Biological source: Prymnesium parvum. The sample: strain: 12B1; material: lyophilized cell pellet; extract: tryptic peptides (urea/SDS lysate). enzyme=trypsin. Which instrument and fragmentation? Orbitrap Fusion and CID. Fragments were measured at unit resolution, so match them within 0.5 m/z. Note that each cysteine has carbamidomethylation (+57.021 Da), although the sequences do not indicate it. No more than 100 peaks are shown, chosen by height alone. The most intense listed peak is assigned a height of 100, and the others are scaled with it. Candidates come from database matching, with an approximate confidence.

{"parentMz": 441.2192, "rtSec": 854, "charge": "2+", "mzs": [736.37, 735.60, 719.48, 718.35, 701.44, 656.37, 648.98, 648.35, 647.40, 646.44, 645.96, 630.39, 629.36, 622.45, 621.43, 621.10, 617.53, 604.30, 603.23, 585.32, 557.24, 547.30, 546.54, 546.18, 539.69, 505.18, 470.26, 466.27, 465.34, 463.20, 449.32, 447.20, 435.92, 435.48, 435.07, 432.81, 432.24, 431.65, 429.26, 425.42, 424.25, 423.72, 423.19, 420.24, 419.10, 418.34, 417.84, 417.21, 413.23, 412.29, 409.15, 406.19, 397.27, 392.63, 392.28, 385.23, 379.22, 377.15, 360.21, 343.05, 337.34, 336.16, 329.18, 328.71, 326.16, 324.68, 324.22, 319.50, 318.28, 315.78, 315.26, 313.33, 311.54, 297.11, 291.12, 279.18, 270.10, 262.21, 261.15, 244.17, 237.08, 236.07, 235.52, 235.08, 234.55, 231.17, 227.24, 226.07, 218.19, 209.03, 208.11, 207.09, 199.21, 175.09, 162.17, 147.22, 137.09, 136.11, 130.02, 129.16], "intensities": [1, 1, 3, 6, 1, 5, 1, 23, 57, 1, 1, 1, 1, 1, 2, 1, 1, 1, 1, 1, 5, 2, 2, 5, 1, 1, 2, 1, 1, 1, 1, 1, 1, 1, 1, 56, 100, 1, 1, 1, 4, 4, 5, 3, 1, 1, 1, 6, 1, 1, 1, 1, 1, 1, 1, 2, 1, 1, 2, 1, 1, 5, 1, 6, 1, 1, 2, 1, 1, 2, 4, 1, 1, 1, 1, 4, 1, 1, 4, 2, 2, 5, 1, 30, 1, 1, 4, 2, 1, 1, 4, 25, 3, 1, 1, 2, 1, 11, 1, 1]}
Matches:
* YATEGVNK (secure, 99%)
Mass error: -5.9 ppm | Intensity explained: 55% | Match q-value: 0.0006 | Neutral mass: 880.424 Da | Residues the ladder does not order: Y1-A2, G5-V6
Marked peaks:
m/z 147.22: y1
m/z 261.15: y2
m/z 417.21: y4
m/z 546.18: y5
m/z 647.40: y6
m/z 235.08: b2
m/z 336.16: b3
m/z 207.09: a2
m/z 432.24: precursor-H2O++
m/z 648.35: y6 isotope